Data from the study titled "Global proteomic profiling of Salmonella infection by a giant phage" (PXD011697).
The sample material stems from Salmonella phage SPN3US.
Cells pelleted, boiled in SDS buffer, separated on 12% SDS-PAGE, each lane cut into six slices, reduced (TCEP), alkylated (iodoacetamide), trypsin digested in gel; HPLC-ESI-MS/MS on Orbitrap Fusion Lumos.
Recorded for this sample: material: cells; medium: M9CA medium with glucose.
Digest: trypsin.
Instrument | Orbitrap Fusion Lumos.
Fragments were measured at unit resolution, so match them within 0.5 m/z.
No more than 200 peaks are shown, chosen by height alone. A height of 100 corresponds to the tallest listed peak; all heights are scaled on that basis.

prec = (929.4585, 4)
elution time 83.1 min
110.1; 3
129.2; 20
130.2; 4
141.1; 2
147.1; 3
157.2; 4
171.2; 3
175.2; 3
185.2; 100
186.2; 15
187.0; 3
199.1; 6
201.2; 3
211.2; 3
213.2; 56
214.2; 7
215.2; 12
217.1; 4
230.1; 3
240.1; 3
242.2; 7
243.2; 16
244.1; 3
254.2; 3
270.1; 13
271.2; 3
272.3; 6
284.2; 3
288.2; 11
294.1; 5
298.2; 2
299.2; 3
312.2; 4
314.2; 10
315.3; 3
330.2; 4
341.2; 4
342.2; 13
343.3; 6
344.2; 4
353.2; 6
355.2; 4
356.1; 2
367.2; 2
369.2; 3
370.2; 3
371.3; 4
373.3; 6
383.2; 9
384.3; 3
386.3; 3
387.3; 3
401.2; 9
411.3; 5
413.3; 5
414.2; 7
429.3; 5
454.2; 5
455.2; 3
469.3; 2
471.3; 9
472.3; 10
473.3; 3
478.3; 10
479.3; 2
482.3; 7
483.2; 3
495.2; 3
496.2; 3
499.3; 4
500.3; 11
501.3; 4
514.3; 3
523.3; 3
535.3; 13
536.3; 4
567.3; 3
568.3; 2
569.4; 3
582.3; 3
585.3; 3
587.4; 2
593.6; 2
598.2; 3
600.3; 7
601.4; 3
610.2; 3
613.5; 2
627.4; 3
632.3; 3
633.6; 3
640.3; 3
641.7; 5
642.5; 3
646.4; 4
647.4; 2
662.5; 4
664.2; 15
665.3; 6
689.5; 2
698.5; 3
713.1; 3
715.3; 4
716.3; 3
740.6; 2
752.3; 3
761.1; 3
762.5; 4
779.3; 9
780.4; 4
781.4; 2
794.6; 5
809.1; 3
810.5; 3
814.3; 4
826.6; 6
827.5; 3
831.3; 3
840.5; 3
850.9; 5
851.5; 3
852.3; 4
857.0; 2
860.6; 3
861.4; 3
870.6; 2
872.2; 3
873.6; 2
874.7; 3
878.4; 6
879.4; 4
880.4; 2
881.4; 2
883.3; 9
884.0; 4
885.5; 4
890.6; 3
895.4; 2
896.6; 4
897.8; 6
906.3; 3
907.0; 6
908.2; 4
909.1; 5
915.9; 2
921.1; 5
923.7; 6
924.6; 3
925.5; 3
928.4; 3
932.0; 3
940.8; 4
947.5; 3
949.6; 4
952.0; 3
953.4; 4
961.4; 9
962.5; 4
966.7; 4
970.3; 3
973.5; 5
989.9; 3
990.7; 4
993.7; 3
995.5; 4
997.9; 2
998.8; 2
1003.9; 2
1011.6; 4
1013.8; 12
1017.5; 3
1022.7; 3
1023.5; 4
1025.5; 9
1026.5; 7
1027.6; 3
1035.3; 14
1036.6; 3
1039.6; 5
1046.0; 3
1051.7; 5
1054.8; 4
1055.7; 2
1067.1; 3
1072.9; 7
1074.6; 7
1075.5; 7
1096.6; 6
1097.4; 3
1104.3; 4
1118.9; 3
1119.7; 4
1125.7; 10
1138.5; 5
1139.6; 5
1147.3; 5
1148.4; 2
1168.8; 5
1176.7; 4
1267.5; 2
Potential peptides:
  VLESAIANAEHNDGADIDDLKVTK[+57.0215]IFVDEGPSM[+15.9949]K: 65%
  VLESAIANAEHNDGADIDDLK[+57.0215]VTKIFVDEGPSM[+15.9949]K: 10%
Identified fragments, assuming the first: [(185.2, "a2"), (213.2, "b2"), (129.2, "y1-H2O"), (664.2, "y6"), (535.3, "y5"), (342.2, "b3"), (215.2, "b4++"), (500.3, "b5"), (472.3, "a5"), (314.2, "a3"), (478.3, "y4"), (401.2, "a4"), (1025.5, "y9"), (883.3, "y15++"), (779.3, "y7"), (1026.5, "y9 M+1"), (665.3, "y6 M+1"), (878.4, "y8"), (429.3, "b4"), (294.1, "y2"), (536.3, "y5 M+1"), (780.4, "y7 M+1"), (501.3, "b5 M+1"), (147.1, "y1"), (479.3, "y4 M+1"), (613.5, "b6")]